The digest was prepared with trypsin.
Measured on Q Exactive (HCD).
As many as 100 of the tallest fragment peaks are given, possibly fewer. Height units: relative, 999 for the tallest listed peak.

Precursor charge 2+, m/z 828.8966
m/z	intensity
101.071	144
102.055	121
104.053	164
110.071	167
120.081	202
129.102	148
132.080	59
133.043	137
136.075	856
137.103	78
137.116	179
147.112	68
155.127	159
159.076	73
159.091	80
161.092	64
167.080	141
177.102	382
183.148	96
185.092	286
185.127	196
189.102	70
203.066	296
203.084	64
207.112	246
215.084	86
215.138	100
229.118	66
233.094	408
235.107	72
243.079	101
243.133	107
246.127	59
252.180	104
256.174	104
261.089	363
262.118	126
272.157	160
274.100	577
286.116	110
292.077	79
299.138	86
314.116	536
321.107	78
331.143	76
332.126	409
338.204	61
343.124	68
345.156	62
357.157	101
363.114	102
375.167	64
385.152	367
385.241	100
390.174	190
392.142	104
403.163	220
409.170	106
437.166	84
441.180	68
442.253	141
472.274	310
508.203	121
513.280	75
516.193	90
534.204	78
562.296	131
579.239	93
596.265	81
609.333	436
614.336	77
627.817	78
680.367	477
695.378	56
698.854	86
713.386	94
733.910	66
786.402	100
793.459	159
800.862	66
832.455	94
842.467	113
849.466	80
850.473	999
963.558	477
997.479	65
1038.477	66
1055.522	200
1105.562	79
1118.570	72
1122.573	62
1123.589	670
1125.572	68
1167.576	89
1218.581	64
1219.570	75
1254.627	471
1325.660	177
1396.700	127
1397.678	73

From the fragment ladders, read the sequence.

The precursor's neutral mass is 1655.779 Da, given m/z 828.8966 and charge 2+.

y ladder as read from the C-terminus, with water plus a proton (19.018) as the base:
y1 185.127: +166.109 = R(+10.01)
y2 272.157: +87.030 = S
y3 385.241: +113.084 = L/I
y4 472.274: +87.033 = S
y5 609.333: +137.059 = H
y6 680.367: +71.034 = A
y7 793.459: +113.092 = L/I
y8 850.473: +57.014 = G
y9 963.558: +113.085 = L/I
y10 1123.589: +160.031 = C(+57.02)
y11 1254.627: +131.038 = M
y12 1325.660: +71.033 = A
y13 1396.700: +71.040 = A
From the final y ion to the whole peptide (MH+): 260.09 = possibly E + M

Take a proton (1.007) as the start and read the b series from the N-terminus:
b2 261.089: +260.082 = possibly E + M
b3 332.126: +71.037 = A
b4 403.163: +71.037 = A
b5 534.204: +131.041 = M

The steps fix [260.082]AAMC[Carbamidomethyl]LGLAHSLSR[Label:13C(6)15N(4)], where a mass stands for residues that they leave open. Any L could be I.

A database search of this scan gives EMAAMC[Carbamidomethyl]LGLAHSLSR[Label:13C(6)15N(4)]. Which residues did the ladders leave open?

EM accounts for the 260.082 gap (calc. 260.083).
Calculated mass 1655.782 Da; observed 1655.779 Da.

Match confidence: high
Fragment annotation:
850.473: y8
1123.589: y10
314.116: b3-H2O
963.558: y9
680.367: y6
1254.627: y11
609.333: y5
332.126: b3
233.094: a2
385.152: b4-H2O
261.089: b2
472.274: y4
403.163: b4
185.127: y1
1325.660: y12
110.071: H immonium
104.053: M immonium
272.157: y2
793.459: y7
133.043: C(cam) immonium
562.296: y10²⁺
1396.700: y13
102.055: a1
363.114: int(AMC[Carbamidomethyl])
243.079: b2-H2O
385.241: y3
832.455: y8-H2O
516.193: b5-H2O
698.854: y13²⁺
292.077: int(MC[Carbamidomethyl])
534.204: b5
627.817: y11²⁺
331.143: int(C[Carbamidomethyl]LG)
203.084: int(MA)
375.167: a4